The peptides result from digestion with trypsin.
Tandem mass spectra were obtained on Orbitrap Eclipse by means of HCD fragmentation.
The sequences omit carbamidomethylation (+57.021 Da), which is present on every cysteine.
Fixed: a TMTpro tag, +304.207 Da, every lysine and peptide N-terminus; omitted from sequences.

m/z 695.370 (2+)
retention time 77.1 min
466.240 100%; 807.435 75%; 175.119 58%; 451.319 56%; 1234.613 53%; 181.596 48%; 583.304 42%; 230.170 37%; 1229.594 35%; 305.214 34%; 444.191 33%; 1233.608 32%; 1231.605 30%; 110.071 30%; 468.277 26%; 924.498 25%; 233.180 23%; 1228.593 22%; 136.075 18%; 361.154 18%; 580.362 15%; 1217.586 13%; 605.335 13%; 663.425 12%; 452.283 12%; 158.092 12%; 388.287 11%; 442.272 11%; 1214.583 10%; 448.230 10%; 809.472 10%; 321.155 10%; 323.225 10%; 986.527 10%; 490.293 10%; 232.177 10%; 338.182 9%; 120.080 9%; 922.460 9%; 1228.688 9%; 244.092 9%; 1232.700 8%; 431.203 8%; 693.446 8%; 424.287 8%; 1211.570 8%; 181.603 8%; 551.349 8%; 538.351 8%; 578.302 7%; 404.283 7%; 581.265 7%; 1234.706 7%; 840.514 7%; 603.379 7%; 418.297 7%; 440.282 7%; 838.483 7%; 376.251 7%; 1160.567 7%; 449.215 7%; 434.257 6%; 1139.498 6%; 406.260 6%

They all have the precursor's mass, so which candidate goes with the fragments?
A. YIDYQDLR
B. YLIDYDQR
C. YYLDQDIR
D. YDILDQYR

D.

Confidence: almost certain
Identified fragments: 466.240 y3, 807.435 y6, 175.119 y1, 583.304 b2, 305.214 whole tag, 468.277 b1, 924.498 b5, 136.075 immonium Y, 158.092 y1-NH3, 448.230 y3-H2O, 809.472 b4, 321.155 y2-NH3, 338.182 y2, 922.460 y7, 581.265 y4, 440.282 a1, 449.215 y3-NH3